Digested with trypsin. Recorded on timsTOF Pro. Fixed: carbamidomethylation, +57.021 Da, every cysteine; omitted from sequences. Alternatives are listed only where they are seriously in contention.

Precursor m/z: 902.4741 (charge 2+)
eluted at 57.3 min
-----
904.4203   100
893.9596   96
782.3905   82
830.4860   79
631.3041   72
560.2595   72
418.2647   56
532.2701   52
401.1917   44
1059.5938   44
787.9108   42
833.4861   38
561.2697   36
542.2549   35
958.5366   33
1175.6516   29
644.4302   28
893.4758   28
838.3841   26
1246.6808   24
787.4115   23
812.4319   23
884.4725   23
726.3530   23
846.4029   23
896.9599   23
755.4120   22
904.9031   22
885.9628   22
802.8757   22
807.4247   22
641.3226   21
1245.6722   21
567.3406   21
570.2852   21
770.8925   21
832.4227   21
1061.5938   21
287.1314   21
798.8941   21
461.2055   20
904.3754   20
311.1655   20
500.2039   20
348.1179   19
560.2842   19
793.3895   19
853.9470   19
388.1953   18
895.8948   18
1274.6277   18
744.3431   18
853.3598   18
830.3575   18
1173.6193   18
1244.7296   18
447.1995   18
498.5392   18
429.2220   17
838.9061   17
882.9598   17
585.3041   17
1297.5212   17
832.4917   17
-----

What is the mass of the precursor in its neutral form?
Using (m/z − 1.00728) × 2, the mass is 1802.934 Da.

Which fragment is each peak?
418.2647 (y4), 644.4302 (y6 +LL), 830.4860 (y8 +GE), 958.5366 (y9 +Q), 1059.5938 (y10 +T), 1173.6193 (y11 +N), 787.4115 (y15 2+), 447.1995 (b4), 560.2842 (b5 +L), 631.3041 (b6 +A), 846.4029 (b8 +NT), 542.2549 (b5-H2O), 893.4758 (precursor-H2O 2+), 893.9596 (precursor-NH3 2+), 287.1314 (internal ANT), 348.1179 (internal MDT), 461.2055 (internal MDTL), 787.9108 (y15 2+ isotope)

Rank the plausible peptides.
VMDTLANTQGELLSIAK (99%)

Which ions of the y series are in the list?
y4, y6, y8, y9, y10, y11 and y15.